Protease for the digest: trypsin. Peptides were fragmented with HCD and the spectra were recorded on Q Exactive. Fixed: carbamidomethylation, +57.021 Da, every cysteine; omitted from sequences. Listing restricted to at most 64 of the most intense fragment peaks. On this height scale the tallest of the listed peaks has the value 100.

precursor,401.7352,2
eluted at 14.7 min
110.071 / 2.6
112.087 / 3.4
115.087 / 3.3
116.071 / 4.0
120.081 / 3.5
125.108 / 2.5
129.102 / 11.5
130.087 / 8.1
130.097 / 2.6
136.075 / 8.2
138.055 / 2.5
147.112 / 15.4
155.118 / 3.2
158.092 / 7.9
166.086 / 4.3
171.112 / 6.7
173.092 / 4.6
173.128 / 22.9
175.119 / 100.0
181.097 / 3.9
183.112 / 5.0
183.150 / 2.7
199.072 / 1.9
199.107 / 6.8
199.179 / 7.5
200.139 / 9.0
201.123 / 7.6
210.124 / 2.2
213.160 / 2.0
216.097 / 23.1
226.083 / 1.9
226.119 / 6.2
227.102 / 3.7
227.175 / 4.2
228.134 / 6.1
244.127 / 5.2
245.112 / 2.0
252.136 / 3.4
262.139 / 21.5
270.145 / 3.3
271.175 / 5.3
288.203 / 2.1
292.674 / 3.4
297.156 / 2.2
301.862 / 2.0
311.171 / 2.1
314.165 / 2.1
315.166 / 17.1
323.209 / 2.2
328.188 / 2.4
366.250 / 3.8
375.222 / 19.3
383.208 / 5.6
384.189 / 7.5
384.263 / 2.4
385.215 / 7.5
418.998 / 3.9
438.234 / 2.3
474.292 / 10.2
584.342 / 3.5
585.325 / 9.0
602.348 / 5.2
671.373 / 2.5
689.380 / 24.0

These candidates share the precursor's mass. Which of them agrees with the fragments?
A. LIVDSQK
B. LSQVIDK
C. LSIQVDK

Candidate B. The matched b and y ions number 3 for A, 7 for B and 5 for C.

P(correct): 90%
Marked peaks: y1-H2O at 129.10 | y1-NH3 at 130.09 | y1 at 147.11 | a2 at 173.13 | b2-H2O at 183.11 | b2 at 201.12 | y2-H2O at 244.13 | y2-NH3 at 245.11 | y2 at 262.14 | y5-H2O++ at 292.67 | internal-SQV-H2O at 297.16 | b3-H2O at 311.17 | internal-SQV at 315.17 | internal-VID at 328.19 | y3 at 375.22 | y4 at 474.29 | y5-H2O at 584.34 | y5-NH3 at 585.33 | y5 at 602.35 | y6-H2O at 671.37 | y6 at 689.38